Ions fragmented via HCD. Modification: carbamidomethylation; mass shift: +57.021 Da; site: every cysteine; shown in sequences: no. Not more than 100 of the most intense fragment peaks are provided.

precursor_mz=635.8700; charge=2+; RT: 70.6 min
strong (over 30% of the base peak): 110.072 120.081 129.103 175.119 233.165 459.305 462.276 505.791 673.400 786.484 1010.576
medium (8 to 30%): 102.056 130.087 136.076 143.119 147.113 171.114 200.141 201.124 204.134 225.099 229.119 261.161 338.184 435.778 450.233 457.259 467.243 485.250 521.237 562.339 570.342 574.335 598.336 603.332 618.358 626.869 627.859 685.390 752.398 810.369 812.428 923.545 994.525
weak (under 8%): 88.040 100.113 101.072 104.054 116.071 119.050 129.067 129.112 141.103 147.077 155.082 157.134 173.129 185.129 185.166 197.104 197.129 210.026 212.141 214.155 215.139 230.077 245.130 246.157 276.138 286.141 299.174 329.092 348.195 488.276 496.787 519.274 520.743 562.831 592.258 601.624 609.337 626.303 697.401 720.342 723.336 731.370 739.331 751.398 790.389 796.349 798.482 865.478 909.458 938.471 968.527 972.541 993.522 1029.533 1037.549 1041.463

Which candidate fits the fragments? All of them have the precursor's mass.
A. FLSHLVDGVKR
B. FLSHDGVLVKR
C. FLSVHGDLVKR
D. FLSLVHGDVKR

Best fit: A
b and y ions matched in the spectrum: 17 for A, 11 for B, 9 for C and 11 for D.

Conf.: 0.99
Marked peaks:
immonium D: 88.040
immonium H: 110.072
immonium F: 120.081
internal-LS-CO: 173.129
y1: 175.119
internal-SH-CO: 197.104
internal-LS: 201.124
internal-SH: 225.099
a2: 233.165
b2: 261.161
internal-LSH: 338.184
b3: 348.195
a4: 457.259
y4: 459.305
y8++: 462.276
b4-H2O: 467.243
b4: 485.250
y9-H2O++: 496.787
y9++: 505.791
y10++: 562.339
a5: 570.342
y5: 574.335
b5: 598.336
p-H2O++: 626.869
y6: 673.400
b6: 697.401
y7: 786.484
b7: 812.428
y8: 923.545
b9: 968.527
y9: 1010.576